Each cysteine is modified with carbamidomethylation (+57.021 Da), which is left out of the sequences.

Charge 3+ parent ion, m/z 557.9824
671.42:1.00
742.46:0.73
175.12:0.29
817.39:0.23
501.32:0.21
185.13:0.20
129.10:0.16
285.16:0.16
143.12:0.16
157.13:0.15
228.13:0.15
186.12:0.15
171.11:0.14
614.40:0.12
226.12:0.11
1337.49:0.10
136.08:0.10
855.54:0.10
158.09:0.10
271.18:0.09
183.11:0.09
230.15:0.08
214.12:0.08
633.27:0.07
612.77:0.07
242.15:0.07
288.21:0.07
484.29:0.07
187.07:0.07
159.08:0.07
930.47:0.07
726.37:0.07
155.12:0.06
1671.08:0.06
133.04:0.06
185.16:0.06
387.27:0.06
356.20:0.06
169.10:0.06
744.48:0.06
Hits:
- LATKDAGCIAGLNVLR, 99%
Theoretical neutral mass: 1670.9138 Da | Mass error: +6.9 ppm | Protein match: Heat shock protein 70 (AM593_07922, A0A3R5TLC8) | Protein positions: 30-45 | Order taken from the database: L1-A2, T3-C8
Peaks accounted for: 133.04 -> imm(C(cam)), 143.12 -> internal GL-CO, 157.13 -> a(2), 158.09 -> y(1)-NH3, 159.08 -> internal DA-CO, 171.11 -> internal GL, 175.12 -> y(1), 185.13 -> b(2), 186.12 -> internal NV-CO, 187.07 -> internal DA, 214.12 -> internal NV, 228.13 -> internal LN, 230.15 -> internal TK, 242.15 -> internal IAG, 271.18 -> y(2)-NH3, 285.16 -> internal GLN, 288.21 -> y(2), 356.20 -> internal AGLN, 387.27 -> y(3), 484.29 -> y(4)-NH3, 501.32 -> y(4), 614.40 -> y(5), 671.42 -> y(6), 742.46 -> y(7), 817.39 -> b(8), 855.54 -> y(8), 930.47 -> b(9)

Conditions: In terms of species, the sample is from Mytilus galloprovincialis. Sample details: material: digestive gland. The protease here was trypsin. MS instrument: LTQ Orbitrap Velos.